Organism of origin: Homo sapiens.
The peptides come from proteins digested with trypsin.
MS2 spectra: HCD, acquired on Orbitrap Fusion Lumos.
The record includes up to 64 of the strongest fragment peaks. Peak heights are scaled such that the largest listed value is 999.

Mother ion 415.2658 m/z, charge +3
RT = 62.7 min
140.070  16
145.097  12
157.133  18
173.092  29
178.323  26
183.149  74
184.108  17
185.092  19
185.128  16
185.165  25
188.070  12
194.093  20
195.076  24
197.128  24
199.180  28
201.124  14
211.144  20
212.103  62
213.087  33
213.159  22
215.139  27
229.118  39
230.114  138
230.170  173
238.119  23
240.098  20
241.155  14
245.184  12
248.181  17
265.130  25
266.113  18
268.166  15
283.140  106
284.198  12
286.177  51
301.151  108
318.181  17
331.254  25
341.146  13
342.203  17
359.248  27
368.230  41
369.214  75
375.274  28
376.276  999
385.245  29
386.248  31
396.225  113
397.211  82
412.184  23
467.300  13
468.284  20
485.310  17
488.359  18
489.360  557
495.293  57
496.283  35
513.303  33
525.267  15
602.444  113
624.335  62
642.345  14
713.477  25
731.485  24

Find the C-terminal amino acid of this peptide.
Lysine [K].

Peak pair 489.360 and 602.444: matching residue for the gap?
That is a gap of 113.084, so it matches leucine or isoleucine (L/I) (residue mass 113.084).

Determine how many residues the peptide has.
9 residues.

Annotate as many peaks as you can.
y1 +K[TMT6plex] at 376.276, y2 +L at 489.360, y2²⁺ at 245.184, y3 +L at 602.444, y4 +E at 731.485, b2 +QT at 230.114, b3 +A at 301.151, b5 +LV at 513.303, b6 +E at 642.345, y1-NH3 at 359.248, y4-H2O at 713.477, b2-H2O at 212.103, b2-NH3 at 213.087, b3-H2O at 283.140, b4-H2O at 396.225, b4-NH3 at 397.211, b5-H2O at 495.293, b6-H2O at 624.335, a5 at 485.310, TA-CO internal at 145.097, AL-CO internal at 157.133, TA internal at 173.092, AL internal at 185.128, LV-CO internal at 185.165, VE-CO internal at 201.124, LV internal at 213.159, VE internal at 229.118, TAL-H2O internal at 268.166, ALV internal at 284.198, TAL internal at 286.177, LVE internal at 342.203, TALV internal at 385.245, tag ion at 230.170

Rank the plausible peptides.
QTALVELLK[TMT6plex]
Estimated confidence: 99%
Lower-ranked matches: none